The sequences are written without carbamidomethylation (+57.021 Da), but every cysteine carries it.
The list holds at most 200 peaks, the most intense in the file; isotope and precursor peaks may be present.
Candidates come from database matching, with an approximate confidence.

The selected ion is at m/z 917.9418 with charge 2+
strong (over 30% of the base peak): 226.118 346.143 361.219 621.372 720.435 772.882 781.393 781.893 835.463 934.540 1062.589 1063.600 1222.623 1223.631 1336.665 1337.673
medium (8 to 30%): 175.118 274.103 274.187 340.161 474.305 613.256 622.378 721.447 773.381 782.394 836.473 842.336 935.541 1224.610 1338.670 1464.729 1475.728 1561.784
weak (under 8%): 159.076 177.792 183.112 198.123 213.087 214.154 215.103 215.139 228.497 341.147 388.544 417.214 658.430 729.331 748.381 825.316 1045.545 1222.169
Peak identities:
* 1336.665 = y11
* 835.463 = y7
* 781.893 = y13++ iso1
* 1222.623 = y10
* 781.393 = y13++
* 1337.673 = y11 iso1
* 934.540 = y8
* 621.372 = y5
* 226.118 = int PQ
* 361.219 = y3
* 720.435 = y6
* 1062.589 = y9
* 1223.631 = y10 iso1
* 772.882 = y13-NH3++
* 1063.600 = y9 iso1
* 175.118 = y1
* 474.305 = y4
* 782.394 = y13++ iso2
* 1338.670 = y11 iso2
* 340.161 = int PQN
* 935.541 = y8 iso1
* 836.473 = y7 iso1
* 1561.784 = y13
* 622.378 = y5 iso1
* 773.381 = y13-NH3++ iso1
* 613.256 = b6
* 274.103 = b3
* 1464.729 = y12
* 274.187 = y2
* 215.103 = int VD
* 198.123 = int PQ-CO
* 213.087 = int DP
* 341.147 = int DPQ
* 159.076 = b2
What it could be:
1. SADPQNCQVDVFLSVR	99%
Mods: only the fixed ones; Error: +0.6 ppm; Backbone bonds with an ion: 14 of 15

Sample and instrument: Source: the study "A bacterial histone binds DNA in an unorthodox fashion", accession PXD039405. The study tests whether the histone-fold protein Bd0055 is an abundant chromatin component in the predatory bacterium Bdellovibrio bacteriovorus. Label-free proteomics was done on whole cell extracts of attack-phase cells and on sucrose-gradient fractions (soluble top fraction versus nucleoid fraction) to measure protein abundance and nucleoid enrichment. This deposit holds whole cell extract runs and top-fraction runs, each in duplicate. Sample conditions: organism: Bdellovibrio bacteriovorus; material: cells; extract: whole cell extract; method: Q Exactive, HCD, 120 min gradient. The proteins were cleaved with trypsin. Spectra were acquired by HCD fragmentation.